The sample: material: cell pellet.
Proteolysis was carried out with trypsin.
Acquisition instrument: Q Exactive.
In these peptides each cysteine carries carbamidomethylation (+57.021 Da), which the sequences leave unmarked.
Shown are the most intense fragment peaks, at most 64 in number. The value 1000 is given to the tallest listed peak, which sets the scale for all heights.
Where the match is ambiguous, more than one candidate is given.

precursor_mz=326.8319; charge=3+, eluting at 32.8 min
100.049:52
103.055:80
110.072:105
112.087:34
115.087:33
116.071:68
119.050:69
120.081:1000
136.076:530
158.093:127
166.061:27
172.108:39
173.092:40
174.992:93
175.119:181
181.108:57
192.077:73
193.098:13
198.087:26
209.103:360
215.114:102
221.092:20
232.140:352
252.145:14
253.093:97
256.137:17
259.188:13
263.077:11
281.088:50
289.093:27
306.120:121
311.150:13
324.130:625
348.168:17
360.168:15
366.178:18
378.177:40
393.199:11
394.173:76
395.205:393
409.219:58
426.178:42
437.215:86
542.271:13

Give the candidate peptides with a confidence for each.
AHDLFYGR
Chance of being right: 99%

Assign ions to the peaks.
immonium H (110.072); immonium R-NH3 (112.087); immonium F (120.081); immonium Y (136.076); y1-NH3 (158.093); y1 (175.119); a2 (181.108); internal YG-CO (193.098); b2 (209.103); y2-NH3 (215.114); internal YG (221.092); y2 (232.140); internal HD (253.093); b3-H2O (306.120); b3 (324.130); internal HDL (366.178); y3-NH3 (378.177); y3 (395.205); a4 (409.219); b4 (437.215); y4 (542.271)

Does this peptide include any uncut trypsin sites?
Zero missed sites.

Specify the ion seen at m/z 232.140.
m/z 232.140 is due to y2, that is, the last 2 residues (GR), charge 1+.

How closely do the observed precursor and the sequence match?
Calc. m/z 326.8312, error +2.0 ppm.